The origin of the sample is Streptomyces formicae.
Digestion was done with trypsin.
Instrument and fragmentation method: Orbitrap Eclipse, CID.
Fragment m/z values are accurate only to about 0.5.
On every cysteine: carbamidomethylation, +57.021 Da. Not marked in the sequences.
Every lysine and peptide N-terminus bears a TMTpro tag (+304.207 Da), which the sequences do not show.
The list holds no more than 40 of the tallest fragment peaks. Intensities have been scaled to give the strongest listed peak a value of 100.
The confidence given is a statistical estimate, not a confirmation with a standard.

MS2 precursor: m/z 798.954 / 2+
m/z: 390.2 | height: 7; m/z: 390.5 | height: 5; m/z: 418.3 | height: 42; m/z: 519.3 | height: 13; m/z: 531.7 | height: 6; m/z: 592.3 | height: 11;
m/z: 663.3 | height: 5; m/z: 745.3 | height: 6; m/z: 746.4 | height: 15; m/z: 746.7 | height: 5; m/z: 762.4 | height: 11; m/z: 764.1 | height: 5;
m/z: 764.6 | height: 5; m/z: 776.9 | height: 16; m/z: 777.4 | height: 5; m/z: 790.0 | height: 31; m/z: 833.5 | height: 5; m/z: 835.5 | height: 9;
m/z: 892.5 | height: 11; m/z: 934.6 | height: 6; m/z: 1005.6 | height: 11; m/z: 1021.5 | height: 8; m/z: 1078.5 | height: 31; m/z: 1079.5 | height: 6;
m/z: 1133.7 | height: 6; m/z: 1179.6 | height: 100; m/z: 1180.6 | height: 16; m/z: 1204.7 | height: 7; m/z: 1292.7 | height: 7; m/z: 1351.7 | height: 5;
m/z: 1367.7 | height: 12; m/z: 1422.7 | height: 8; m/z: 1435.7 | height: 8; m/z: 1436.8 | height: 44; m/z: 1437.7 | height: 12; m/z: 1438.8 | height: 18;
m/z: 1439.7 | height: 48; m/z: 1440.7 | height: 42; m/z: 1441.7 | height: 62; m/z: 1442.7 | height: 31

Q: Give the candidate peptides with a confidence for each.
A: ITGSTAGIGAAFAR (0.99)

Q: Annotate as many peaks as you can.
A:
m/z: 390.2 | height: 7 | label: a1; m/z: 390.5 | height: 5 | label: ?; m/z: 418.3 | height: 42 | label: b1; m/z: 519.3 | height: 13 | label: b2; m/z: 531.7 | height: 6 | label: ?; m/z: 592.3 | height: 11 | label: y6;
m/z: 663.3 | height: 5 | label: b4; m/z: 745.3 | height: 6 | label: y8-17; m/z: 746.4 | height: 15 | label: b5-18; m/z: 746.7 | height: 5 | label: ?; m/z: 762.4 | height: 11 | label: y8; m/z: 764.1 | height: 5 | label: ?;
m/z: 764.6 | height: 5 | label: b5; m/z: 776.9 | height: 16 | label: ?; m/z: 777.4 | height: 5 | label: ?; m/z: 790.0 | height: 31 | label: prec-18(2+); m/z: 833.5 | height: 5 | label: y9; m/z: 835.5 | height: 9 | label: b6;
m/z: 892.5 | height: 11 | label: b7; m/z: 934.6 | height: 6 | label: y10; m/z: 1005.6 | height: 11 | label: b8; m/z: 1021.5 | height: 8 | label: y11; m/z: 1078.5 | height: 31 | label: y12; m/z: 1079.5 | height: 6 | label: y12 isotope;
m/z: 1133.7 | height: 6 | label: b10; m/z: 1179.6 | height: 100 | label: y13; m/z: 1180.6 | height: 16 | label: y13 isotope; m/z: 1204.7 | height: 7 | label: b11; m/z: 1292.7 | height: 7 | label: ?; m/z: 1351.7 | height: 5 | label: b12;
m/z: 1367.7 | height: 12 | label: ?; m/z: 1422.7 | height: 8 | label: b13; m/z: 1435.7 | height: 8 | label: ?; m/z: 1436.8 | height: 44 | label: ?; m/z: 1437.7 | height: 12 | label: ?; m/z: 1438.8 | height: 18 | label: ?;
m/z: 1439.7 | height: 48 | label: ?; m/z: 1440.7 | height: 42 | label: ?; m/z: 1441.7 | height: 62 | label: ?; m/z: 1442.7 | height: 31 | label: ?

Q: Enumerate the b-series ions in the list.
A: b1, b2, b4, b5, b6, b7, b8, b10, b11, b12 and b13.

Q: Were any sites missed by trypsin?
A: No site was missed.

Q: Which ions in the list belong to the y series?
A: y6, y8, y9, y10, y11, y12 and y13.